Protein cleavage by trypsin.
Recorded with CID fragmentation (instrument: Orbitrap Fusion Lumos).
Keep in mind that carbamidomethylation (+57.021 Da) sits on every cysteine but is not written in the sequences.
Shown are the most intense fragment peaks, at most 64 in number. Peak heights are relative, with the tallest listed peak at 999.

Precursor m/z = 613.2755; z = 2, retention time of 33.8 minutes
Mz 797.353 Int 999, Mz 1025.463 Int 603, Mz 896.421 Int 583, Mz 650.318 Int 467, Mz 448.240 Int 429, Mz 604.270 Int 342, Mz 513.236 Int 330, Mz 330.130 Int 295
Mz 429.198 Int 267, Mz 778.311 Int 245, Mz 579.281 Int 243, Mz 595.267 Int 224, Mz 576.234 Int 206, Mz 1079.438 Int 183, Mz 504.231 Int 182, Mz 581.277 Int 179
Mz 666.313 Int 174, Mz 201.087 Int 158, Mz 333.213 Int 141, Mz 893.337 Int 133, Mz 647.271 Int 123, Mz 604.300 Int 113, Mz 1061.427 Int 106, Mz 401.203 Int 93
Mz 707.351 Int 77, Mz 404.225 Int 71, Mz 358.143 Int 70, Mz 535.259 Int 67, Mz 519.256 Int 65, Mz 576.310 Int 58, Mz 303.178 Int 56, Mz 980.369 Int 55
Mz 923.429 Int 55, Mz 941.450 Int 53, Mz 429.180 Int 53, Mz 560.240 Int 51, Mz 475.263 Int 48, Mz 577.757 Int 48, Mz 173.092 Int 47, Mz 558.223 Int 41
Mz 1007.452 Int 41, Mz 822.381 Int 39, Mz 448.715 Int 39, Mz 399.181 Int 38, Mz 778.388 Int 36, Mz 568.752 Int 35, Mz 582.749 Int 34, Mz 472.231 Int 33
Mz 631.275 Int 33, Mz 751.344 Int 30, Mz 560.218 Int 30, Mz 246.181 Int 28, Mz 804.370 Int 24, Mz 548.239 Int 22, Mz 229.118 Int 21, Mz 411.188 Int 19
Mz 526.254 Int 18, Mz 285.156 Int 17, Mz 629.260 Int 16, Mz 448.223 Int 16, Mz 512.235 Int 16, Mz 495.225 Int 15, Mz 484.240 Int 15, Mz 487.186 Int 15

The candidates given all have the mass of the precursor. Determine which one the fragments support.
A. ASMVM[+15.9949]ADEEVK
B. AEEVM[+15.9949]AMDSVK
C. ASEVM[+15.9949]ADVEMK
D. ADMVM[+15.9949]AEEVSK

Choice B (AEEVM[+15.9949]AMDSVK). Matched b and y ions: 4 for A, 21 for B, 2 for C and 4 for D.

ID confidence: 0.99
Fragment ions: 246.18 = y2+ | 333.21 = y3+ | 448.24 = y4+ | 579.28 = y5+ | 650.32 = y6+ | 797.35 = y7+ | 399.18 = y7++ | 896.42 = y8+ | 448.72 = y8++ | 1025.46 = y9+ | 513.24 = y9++ | 577.76 = y10++ | 201.09 = b2+ | 330.13 = b3+ | 429.20 = b4+ | 576.23 = b5+ | 647.27 = b6+ | 778.31 = b7+ | 893.34 = b8+ | 980.37 = b9+ | 1079.44 = b10+ | 1007.45 = y9-H2O+ | 504.23 = y9-H2O++ | 568.75 = y10-H2O++ | 411.19 = b4-H2O+ | 512.24 = b5-CH4SO+ | 558.22 = b5-H2O+ | 629.26 = b6-H2O+ | 1061.43 = b10-H2O+ | 173.09 = a2+ | 401.20 = a4+ | 548.24 = a5+ | 581.28 = prec-CH4SO++ | 604.27 = prec-H2O++ | 229.12 = int(EV)